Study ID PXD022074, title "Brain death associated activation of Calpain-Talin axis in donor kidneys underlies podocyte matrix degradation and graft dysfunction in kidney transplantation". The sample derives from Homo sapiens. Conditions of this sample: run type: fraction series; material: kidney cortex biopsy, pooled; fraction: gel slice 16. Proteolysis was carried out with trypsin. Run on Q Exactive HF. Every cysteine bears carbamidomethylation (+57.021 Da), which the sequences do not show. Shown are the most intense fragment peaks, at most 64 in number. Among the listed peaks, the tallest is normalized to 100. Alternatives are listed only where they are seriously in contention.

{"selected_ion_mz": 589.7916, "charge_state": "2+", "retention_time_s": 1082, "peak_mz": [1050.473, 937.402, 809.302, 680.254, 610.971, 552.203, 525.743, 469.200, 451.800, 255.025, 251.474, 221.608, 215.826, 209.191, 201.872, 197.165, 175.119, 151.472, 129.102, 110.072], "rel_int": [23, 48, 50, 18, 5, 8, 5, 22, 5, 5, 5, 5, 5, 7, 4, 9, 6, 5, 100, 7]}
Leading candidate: KLKEQCGCR
Posterior probability: 99%
Calculated mass: 1177.5696 Da
Precursor error: -0.8 ppm
Backbone bonds with an ion: 6 of 8
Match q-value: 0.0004
From protein: UDP-glucose 4-epimerase (GALE, Q14376)
Residues whose order the peaks leave open: C6-C8
Assigned peaks: 175.12 is y1, 469.20 is y7^2, 525.74 is y8^2, 552.20 is y4, 680.25 is y5, 809.30 is y6, 937.40 is y7, 1050.47 is y8